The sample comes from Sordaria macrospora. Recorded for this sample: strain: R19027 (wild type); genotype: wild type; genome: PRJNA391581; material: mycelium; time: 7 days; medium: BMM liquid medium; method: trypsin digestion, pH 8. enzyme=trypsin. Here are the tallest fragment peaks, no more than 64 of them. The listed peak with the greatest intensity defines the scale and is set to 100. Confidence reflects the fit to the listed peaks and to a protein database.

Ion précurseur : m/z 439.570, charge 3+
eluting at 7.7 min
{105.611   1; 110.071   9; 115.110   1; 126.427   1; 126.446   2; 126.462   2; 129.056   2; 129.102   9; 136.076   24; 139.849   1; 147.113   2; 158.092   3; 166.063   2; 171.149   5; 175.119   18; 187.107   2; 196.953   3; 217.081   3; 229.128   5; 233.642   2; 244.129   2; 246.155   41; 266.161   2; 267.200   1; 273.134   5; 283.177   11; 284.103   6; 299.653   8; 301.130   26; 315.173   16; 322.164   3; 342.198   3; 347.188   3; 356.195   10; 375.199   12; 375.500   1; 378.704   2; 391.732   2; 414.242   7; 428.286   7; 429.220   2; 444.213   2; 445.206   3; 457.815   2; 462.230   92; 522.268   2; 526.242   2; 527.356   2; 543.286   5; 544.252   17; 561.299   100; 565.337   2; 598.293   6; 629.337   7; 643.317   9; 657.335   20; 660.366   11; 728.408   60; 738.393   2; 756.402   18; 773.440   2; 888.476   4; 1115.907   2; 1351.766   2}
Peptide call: YHKDIVVSEAR - 0.99
Mods: none; Elemental formula: C58H93N17O18; Calculated monoisotopic mass: 1315.6884 Da; Matched intensity: 78%; Protein's organism: Sordaria macrospora; Neutral mass: 1315.688 Da; Residues whose order the peaks leave open: Y1-H2
Peak identities:
imm H 110.071
imm Y 136.076
y1-NH3 158.092
y1 175.119
VS internal 187.107
SE internal 217.081
y2-NH3 229.128
KD internal 244.129
y2 246.155
HK internal 266.161
a2 273.134
b2 301.130
y3 375.199
b6^2 378.704
b3 429.220
y4-NH3 445.206
y4 462.230
b4-H2O 526.242
y5-H2O 543.286
b4 544.252
y5 561.299
a5 629.337
b5 657.335
y6 660.366
a6 728.408
b6-H2O 738.393
b6 756.402
y8 888.476